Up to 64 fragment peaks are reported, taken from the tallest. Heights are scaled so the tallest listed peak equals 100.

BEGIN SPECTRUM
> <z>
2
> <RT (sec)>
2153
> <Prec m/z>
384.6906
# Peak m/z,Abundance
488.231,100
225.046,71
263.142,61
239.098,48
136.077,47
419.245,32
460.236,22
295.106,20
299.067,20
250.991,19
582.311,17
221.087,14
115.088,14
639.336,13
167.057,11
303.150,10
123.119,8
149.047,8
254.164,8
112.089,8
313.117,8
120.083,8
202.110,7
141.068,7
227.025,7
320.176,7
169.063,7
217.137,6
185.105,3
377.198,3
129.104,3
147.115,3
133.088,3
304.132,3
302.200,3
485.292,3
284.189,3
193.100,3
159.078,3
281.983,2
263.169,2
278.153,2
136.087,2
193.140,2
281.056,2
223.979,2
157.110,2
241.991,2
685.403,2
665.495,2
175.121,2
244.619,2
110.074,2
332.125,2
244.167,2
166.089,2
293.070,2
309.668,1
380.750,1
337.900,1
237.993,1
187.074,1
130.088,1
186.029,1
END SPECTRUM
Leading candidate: EGYRPF [high, 98%]
PTMs: none | Elemental formula: C36H49N9O10 | Calculated monoisotopic mass: 767.3602 Da | Error: +8.3 ppm | Share of listed intensity explained: 46% | Backbone bonds with an ion: 5 of 5 | Source protein: L-2-hydroxyglutarate dehydrogenase, mitochondrial (L2HGDH, Q9H9P8) | Location: 336-341 | Organism: Homo sapiens | Neutral mass: 767.367 Da | Residues whose order the peaks leave open: none
Interpreted peaks:
b4-H2O 488.231
y2 263.142
imm Y 136.077
y3 419.245
y4 582.311
y5 639.336
RP internal 254.164
imm R-NH3 112.089
imm F 120.083
YR internal 320.176
b2-H2O 169.063
GYR internal 377.198
a2 159.078
b4-H2O++ 244.619
b3-H2O 332.125
y1 166.089
b2 187.074

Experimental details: Material from Homo sapiens was analysed. Acquired with HCD fragmentation.